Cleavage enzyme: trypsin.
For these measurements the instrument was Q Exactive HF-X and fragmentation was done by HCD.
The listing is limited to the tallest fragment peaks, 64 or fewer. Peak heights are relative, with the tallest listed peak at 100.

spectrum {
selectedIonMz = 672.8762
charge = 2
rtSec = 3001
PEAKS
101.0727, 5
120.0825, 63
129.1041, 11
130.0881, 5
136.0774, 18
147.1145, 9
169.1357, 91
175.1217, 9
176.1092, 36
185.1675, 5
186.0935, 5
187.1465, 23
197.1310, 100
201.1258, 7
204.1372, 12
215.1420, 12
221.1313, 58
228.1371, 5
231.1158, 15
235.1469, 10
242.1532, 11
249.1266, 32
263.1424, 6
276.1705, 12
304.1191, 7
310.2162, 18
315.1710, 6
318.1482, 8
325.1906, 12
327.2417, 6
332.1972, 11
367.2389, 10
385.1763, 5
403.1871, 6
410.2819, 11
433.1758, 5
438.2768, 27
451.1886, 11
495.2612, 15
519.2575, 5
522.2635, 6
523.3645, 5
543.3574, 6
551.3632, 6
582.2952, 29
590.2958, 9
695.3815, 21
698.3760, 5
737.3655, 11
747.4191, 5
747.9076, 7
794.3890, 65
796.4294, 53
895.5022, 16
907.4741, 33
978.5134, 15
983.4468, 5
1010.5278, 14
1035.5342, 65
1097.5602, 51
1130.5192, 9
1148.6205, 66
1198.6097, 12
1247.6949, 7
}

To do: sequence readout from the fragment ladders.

Precursor (2+) at m/z 672.8762: neutral mass 1343.738 Da.

Reading from the C-terminal end, the y series starts at water plus a proton (19.018):
y1 175.1217: +156.1039 = R
y2 276.1705: +101.0488 = T
y4 519.2575: +243.0870 = maybe D + Q, or E + N, or G + W; order not shown
y5 590.2958: +71.0383 = A
y6 737.3655: +147.0697 = F
y7 794.3890: +57.0235 = G
y8 907.4741: +113.0851 = L/I
y9 978.5134: +71.0393 = A
y10 1035.5342: +57.0208 = G
y11 1148.6205: +113.0863 = L/I
y12 1247.6949: +99.0744 = V
Final y -> MH+: 97.05 = P

b series from the N-terminal end, starting value H+ (1.007):
b2 197.1310: +196.1237 = maybe P + V; order not shown
b3 310.2162: +113.0852 = L/I
b4 367.2389: +57.0227 = G
b5 438.2768: +71.0379 = A
b6 551.3632: +113.0864 = L/I

What the steps support is PVLGALGFA{243.0870}TR; they leave the rest open. I and L are not distinguished.

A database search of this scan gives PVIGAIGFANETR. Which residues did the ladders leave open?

Gap 243.0870 -> NE (243.086)
Calculated mass 1343.720 Da; observed 1343.738 Da.

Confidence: near certain, 99%
Ions assigned:
175.1217 y1
276.1705 y2
519.2575 y4
590.2958 y5
737.3655 y6
794.3890 y7
907.4741 y8
978.5134 y9
1035.5342 y10
1148.6205 y11
1247.6949 y12
197.1310 b2
310.2162 b3
367.2389 b4
438.2768 b5
551.3632 b6
169.1357 a2
410.2819 a5
523.3645 a6
242.1532 internal IGA
120.0825 immonium F